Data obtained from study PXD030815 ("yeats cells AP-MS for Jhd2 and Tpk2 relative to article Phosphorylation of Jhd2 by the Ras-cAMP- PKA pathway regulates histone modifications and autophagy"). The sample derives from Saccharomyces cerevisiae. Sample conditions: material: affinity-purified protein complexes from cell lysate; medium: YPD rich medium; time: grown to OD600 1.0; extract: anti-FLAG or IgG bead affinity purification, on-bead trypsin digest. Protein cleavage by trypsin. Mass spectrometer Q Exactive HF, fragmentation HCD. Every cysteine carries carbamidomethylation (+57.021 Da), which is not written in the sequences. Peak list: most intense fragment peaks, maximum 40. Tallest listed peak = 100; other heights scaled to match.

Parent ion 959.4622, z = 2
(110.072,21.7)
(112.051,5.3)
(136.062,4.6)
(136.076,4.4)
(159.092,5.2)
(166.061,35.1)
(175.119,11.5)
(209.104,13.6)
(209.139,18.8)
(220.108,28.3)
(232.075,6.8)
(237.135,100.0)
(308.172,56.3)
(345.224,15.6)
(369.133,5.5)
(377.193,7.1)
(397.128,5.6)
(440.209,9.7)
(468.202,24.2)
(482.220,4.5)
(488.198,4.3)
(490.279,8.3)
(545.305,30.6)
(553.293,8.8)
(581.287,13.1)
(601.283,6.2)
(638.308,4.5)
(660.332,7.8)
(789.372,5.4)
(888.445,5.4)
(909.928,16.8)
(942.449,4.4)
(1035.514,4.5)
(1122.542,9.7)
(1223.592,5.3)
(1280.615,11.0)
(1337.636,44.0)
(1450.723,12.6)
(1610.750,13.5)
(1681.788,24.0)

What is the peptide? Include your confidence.
VHACIGGTSFVEDAEGLR [firm]

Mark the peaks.
175.119: y1 | 345.224: y3 | 545.305: y5 | 660.332: y6 | 789.372: y7 | 888.445: y8 | 1035.514: y9 | 1122.542: y10 | 1223.592: y11 | 1280.615: y12 | 1337.636: y13 | 1450.723: y14 | 1610.750: y15 | 1681.788: y16 | 909.928: y17²⁺ | 237.135: b2 | 308.172: b3 | 468.202: b4 | 581.287: b5 | 638.308: b6 | 209.139: a2 | 440.209: a4 | 553.293: a5 | 209.104: int HA | 232.075: int AC | 369.133: int HAC | 482.220: int HACI | 110.072: imm H

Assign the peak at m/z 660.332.
For m/z 660.332, the assignment is y6: the last 6 residues (DAEGLR), charge 1+.

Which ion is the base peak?
Peak m/z 237.135 -> b2: the first 2 residues (VH), charge 1+.